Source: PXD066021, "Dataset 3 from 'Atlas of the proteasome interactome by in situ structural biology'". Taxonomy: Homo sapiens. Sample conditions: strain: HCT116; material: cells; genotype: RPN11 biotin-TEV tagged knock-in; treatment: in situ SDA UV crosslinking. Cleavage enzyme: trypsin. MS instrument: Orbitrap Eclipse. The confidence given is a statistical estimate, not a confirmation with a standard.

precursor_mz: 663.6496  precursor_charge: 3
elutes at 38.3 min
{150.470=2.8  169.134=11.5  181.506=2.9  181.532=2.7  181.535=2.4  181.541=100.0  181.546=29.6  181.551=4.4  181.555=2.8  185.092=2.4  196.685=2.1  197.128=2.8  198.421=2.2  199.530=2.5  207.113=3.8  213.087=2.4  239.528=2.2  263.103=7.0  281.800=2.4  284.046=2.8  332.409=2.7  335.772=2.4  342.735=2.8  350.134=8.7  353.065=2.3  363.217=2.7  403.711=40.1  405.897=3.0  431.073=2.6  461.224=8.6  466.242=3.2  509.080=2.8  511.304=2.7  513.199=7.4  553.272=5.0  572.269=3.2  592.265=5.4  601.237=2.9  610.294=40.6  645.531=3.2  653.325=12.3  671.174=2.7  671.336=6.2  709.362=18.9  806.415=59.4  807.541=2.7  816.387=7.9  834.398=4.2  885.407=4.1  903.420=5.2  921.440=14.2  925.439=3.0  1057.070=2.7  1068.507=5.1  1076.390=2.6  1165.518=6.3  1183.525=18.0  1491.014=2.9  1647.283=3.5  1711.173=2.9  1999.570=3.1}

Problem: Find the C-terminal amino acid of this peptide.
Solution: R (arginine).

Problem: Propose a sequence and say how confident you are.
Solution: EEGKGAVYSFDPVGSYQR (secure, 99%)

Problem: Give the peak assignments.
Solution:
169.134,internal PV-CO
185.092,internal DP-CO
197.128,internal PV
213.087,internal DP
263.103,internal FD
350.134,internal SFD
403.711,y7^2
461.224,b9^2
466.242,y3
513.199,internal YSFD
553.272,y4
572.269,b6
592.265,b11^2
610.294,y5
653.325,b7-H2O
671.336,b7
709.362,y6
806.415,y7
816.387,b8-H2O
834.398,b8
903.420,b9-H2O
921.440,b9
1068.507,b10
1165.518,b11-H2O
1183.525,b11

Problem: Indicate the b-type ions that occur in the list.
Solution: b6, b7, b8, b9, b10 and b11.